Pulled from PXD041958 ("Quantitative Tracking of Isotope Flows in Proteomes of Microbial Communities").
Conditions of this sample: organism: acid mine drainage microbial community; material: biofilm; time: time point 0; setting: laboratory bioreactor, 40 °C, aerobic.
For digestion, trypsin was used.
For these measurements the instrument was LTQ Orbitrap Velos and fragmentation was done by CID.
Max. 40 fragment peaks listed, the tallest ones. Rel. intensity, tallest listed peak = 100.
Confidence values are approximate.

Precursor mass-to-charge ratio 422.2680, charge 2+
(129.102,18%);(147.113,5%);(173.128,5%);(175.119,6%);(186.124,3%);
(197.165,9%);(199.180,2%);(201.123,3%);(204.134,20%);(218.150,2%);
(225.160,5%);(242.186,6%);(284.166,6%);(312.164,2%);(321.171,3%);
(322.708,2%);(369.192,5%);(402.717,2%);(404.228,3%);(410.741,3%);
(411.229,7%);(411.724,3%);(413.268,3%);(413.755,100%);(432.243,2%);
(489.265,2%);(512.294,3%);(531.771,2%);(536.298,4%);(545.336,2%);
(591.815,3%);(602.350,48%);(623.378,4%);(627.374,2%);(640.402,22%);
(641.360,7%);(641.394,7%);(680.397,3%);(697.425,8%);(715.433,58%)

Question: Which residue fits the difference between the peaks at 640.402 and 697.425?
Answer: The gap equals 57.023 and corresponds to glycine (G), which has a residue mass of 57.021.

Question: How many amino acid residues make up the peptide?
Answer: 8 amino acid residues.

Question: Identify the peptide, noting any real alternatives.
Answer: {"KIGIVEGK": "firm"}

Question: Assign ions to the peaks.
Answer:
147.113  y1
204.134  y2
432.243  y4
602.350  y6
715.433  y7
242.186  b2
640.402  b6
697.425  b7
129.102  y1-H2O
186.124  y2-H2O
225.160  b2-NH3
623.378  b6-NH3
680.397  b7-NH3
413.755  p-NH3^2+

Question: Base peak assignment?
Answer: You are looking at p-NH3^2+ at m/z 413.755, which corresponds to the whole peptide after loss of ammonia.

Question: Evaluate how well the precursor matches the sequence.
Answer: The computed m/z is 422.2686; the error is therefore -1.3 ppm.

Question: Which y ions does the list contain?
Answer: y1, y2, y4, y6 and y7.

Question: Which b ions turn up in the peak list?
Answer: b2, b6 and b7.